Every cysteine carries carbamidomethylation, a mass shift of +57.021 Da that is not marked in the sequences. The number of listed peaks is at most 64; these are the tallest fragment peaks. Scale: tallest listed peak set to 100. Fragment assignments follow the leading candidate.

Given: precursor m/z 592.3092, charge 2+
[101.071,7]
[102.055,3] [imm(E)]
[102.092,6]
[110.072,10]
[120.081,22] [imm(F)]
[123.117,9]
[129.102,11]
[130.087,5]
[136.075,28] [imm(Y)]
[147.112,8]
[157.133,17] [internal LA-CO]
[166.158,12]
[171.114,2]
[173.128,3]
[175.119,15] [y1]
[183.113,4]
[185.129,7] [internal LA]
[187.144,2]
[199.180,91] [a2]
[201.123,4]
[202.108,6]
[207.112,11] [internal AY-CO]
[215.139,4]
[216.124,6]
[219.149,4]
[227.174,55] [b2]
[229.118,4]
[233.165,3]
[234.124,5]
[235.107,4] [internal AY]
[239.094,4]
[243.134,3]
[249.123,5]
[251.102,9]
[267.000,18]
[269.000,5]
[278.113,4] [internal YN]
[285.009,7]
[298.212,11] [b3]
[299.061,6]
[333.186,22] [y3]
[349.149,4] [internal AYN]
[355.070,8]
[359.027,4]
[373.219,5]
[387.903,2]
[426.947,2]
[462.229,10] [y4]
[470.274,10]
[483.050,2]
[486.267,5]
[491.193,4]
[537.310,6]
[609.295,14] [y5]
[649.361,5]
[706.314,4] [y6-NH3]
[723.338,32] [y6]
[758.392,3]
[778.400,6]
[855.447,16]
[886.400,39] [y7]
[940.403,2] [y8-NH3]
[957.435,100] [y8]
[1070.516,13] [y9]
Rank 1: ILAYNFEGTR
Estimated confidence: very strong, 99%
Competing matches: none
Modified residues: none | Formula: C54H82N14O16 | Theoretical neutral mass: 1182.6033 Da | Neutral mass: 1182.604 Da | Order not shown by the fragments: G8-T9

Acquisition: Protein cleavage by trypsin. Which instrument? Q Exactive. Fragments with a clear isotope pattern were recalculated as singly charged ions.